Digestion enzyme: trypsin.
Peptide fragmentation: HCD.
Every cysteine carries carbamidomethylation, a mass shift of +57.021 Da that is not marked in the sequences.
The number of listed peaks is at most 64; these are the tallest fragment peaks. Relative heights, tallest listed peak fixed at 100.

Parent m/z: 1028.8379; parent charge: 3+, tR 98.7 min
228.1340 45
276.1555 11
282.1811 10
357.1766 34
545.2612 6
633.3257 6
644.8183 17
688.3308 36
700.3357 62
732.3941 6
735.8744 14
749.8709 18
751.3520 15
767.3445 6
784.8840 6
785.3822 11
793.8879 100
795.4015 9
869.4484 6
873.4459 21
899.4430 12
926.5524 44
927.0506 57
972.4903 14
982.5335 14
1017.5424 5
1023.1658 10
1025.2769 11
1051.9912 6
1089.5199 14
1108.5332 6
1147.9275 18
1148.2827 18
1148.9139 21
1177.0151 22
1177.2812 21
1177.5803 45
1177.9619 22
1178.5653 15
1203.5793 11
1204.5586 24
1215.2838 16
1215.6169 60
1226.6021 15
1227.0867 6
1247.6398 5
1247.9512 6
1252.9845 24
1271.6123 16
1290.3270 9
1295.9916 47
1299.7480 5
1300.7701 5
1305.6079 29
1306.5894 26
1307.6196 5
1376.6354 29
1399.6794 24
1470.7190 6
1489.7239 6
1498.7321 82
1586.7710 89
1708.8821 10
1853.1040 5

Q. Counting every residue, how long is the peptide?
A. 27 residues in total.

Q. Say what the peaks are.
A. 276.1555 (y2 +EK), 688.3308 (y5 +PWE), 873.4459 (y7 +GK), 1089.5199 (y9 +SE), 545.2612 (y9^2+), 1204.5586 (y10 +D), 1305.6079 (y11 +T), 1376.6354 (y12 +A), 1489.7239 (y13 +I), 1586.7710 (y14 +P), 793.8879 (y14^2+), 1051.9912 (y18^2+), 1108.5332 (y19^2+ +L), 1226.6021 (y21^2+ +VH), 633.3257 (b6), 732.3941 (b7 +V), 869.4484 (b8 +H), 982.5335 (b9 +L), 1271.6123 (b11 +CE), 1399.6794 (b12 +Q), 700.3357 (b12^2+), 1498.7321 (b13 +V), 749.8709 (b13^2+), 1708.8821 (b15 +PI), 1247.6398 (b23^2+), 784.8840 (y14-H2O^2+), 785.3822 (y14-NH3^2+), 1023.1658 (prec-NH3^3+), 228.1340 (internal-QV), 282.1811 (internal-PIA), 357.1766 (internal-EQV)

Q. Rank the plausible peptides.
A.
1. FGVSELVHLCEQVPIATDSEGKPWEEK 0.99